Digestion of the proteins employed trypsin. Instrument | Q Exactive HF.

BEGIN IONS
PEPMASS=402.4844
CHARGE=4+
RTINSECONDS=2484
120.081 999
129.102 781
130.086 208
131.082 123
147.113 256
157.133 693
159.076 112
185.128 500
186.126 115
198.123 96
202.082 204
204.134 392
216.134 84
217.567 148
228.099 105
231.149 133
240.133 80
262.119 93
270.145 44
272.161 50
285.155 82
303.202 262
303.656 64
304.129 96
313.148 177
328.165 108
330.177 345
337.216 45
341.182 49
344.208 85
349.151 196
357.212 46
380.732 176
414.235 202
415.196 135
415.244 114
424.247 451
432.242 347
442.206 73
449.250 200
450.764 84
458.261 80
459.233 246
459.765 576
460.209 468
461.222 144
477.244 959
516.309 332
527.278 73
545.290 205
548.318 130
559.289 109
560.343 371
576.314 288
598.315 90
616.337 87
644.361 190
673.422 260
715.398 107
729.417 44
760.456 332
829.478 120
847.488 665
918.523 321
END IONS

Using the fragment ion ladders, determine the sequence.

Converting the precursor at m/z 402.4844 (4+) to neutral mass gives 1605.908 Da.

y ions, from the C-terminus, starting at water plus a proton (19.018):
y1 147.113: +128.095 = K
y2 204.134: +57.021 = G
y3 303.202: +99.068 = V
y4 432.242: +129.040 = E
y5 560.343: +128.101 = K
y6 673.422: +113.079 = L/I
y7 760.456: +87.034 = S
y8 847.488: +87.032 = S
y9 918.523: +71.035 = A
From the final y ion to the whole peptide (MH+): 688.39 = unidentified residues

With a proton (1.007) as the starting point, the b ladder from the N-terminus reads:
b2 216.134: +215.127 = possibly K + S (order not shown)
b3 330.177: +114.043 = N
b4 477.244: +147.067 = F
b5 576.314: +99.070 = V

Joining the ladders at b 576.314 and y 918.523: 113.09 = L/I

Partial sequence: {215.127}NFVLASSLKEVGK. Mass does not tell L from I, so L stands for either.

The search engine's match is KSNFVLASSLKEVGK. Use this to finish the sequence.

The gap of 215.127 is KS, calculated 215.127.
Whole peptide: calculated 1605.909 Da, measured 1605.908.

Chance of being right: 99%
Peaks accounted for: 120.08 immonium F; 129.10 y1-H2O; 130.09 y1-NH3; 131.08 AS-CO internal; 147.11 y1; 157.13 LA-CO internal; 159.08 AS internal; 185.13 LA internal; 186.13 y2-H2O; 198.12 b2-H2O; 202.08 SN internal; 204.13 y2; 216.13 b2; 262.12 NF internal; 272.16 y5-NH3++; 303.20 y3; 313.15 b3-NH3; 330.18 b3; 337.22 y6++; 349.15 SNF internal; 357.21 KEV internal; 380.73 y7++; 414.24 y4-H2O; 415.24 y8-H2O++; 424.25 y8++; 432.24 y4; 449.25 a4; 450.76 y9-H2O++; 458.26 SLKE internal; 459.23 b4-H2O; 459.77 y9++; 477.24 b4; 516.31 y10++; 548.32 a5; 559.29 b5-NH3; 560.34 y5; 576.31 b5; 673.42 y6; 760.46 y7; 829.48 y8-H2O; 847.49 y8; 918.52 y9